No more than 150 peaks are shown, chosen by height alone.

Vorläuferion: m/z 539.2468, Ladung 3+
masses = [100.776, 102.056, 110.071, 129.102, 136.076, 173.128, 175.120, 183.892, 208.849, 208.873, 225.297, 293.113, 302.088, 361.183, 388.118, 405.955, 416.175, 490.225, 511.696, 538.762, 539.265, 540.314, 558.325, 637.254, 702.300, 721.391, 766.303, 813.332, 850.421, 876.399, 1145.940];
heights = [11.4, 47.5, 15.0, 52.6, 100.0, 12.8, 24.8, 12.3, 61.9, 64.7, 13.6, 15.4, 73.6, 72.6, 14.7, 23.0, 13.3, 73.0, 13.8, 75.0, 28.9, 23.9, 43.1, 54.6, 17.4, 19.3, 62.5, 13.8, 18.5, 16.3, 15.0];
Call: KQSLTYEEM[+15.9949]EGER
Confidence: 99%
PTMs: oxidation on M9 | Chemical formula: C66H106N18O27S | Explained intensity: 50% | Backbone bonds with an ion: 7 of 12 | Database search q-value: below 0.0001 | Observed mass: 1614.719 Da
Peak annotations: y(1) (175.12) | y(3) (361.18) | y(4) (490.23) | y(5) (637.25) | y(6) (766.30) | b(5) (558.33) | b(6) (721.39) | b(7) (850.42) | y(6)-CH4SO (702.30) | YE internal (293.11) | E immonium (102.06) | Y immonium (136.08)

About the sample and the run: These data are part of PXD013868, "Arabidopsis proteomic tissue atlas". Sample organism: Arabidopsis thaliana. Protease: trypsin. Instrument and fragmentation method: Q Exactive HF, HCD.